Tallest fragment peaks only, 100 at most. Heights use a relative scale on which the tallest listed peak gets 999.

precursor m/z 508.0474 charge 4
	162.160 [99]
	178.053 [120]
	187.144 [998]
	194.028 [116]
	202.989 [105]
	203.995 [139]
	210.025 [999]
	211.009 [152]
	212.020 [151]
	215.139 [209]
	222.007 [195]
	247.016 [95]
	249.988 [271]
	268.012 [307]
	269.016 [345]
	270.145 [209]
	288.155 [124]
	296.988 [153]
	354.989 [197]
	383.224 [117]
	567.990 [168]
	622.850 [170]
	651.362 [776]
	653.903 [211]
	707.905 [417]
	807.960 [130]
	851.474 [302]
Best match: TLLSSLIGGKDAAVRETVAK (high, 90%)
Chemical formula: C88H157N25O29; Calculated monoisotopic mass: 2028.1579 Da; Error: +1.3 ppm; Explained intensity: 48%; Bond coverage: 6 of 19; Measured neutral mass: 2028.160 Da
Marked peaks:
m/z 622.850: y(12)++
m/z 651.362: y(13)++ +G
m/z 707.905: y(14)++ +I
m/z 807.960: y(16)++ +SL
m/z 851.474: y(17)++ +S
m/z 567.990: y(17)+++
m/z 215.139: b(2) +TL
m/z 187.144: a(2)
m/z 270.145: internal LSS-H2O
m/z 288.155: internal LSS

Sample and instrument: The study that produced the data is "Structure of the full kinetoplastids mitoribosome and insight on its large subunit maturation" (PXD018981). Species in the dataset: Leishmania tarentolae and Trypanosoma cruzi cruzi. The protease here was trypsin. Instrument of acquisition: Q Exactive.